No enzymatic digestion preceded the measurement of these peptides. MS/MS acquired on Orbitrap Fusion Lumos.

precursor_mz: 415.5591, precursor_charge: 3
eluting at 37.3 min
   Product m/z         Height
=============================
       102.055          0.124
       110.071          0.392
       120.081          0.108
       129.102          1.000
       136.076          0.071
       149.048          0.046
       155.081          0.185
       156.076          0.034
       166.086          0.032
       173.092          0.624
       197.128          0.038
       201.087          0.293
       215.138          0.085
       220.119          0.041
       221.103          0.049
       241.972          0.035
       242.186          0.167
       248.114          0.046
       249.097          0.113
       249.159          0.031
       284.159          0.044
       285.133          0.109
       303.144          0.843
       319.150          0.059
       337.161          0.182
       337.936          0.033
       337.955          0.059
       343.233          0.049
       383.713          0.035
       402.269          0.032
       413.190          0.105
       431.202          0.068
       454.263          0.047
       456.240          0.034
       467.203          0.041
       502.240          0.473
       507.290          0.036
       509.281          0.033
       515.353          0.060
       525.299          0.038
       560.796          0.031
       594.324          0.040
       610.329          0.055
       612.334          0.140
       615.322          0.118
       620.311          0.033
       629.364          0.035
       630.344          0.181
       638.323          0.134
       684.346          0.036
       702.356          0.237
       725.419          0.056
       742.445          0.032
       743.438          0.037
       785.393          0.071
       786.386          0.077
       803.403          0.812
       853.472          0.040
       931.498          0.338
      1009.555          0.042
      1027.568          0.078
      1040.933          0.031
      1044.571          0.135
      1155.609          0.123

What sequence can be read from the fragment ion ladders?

The neutral mass is 1243.655 Da for the 3+ precursor at m/z 415.5591.

y ions: C-terminus first, starting mass water plus a proton (19.018):
y1 166.086: +147.068 = F
y2 303.144: +137.058 = H
y3 431.202: +128.058 = Q
y4 502.240: +71.038 = A
y5 615.322: +113.082 = L/I
y6 702.356: +87.034 = S
y7 803.403: +101.047 = T
y8 931.498: +128.095 = K
Delta mass, final y ion to intact peptide (MH+): 313.16 = residues not identified by this step

We read the b series from the N-terminus, starting from a proton (1.007):
b2 201.087: +200.080 = a gap that could be A + E, or C + P
b? 630.344: +429.257 = residues not identified by this step

b 201.087 plus y 931.498 differs from the neutral mass plus two protons by 113.09 = L/I

These singly charged ions give only part of the sequence: <gap 200.080>LKTSLAQHF. L stands for leucine or isoleucine, which have the same mass.

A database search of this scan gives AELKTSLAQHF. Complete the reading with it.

Gap 200.080 -> AE (200.080)
Peptide mass: 1243.656 Da (calculated).

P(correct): 99%
Explained peaks: 102.055 (imm(E)), 110.071 (imm(H)), 120.081 (imm(F)), 166.086 (y1), 173.092 (a2), 201.087 (b2), 242.186 (int. LK), 285.133 (y2-H2O), 303.144 (y2), 337.161 (int. AQH), 343.233 (int. LKT), 413.190 (y3-H2O), 431.202 (y3), 502.240 (y4), 525.299 (b5-H2O), 612.334 (b6-H2O), 615.322 (y5), 630.344 (b6), 684.346 (y6-H2O), 702.356 (y6), 725.419 (b7-H2O), 785.393 (y7-H2O), 803.403 (y7), 931.498 (y8), 1155.609 (y10-H2O)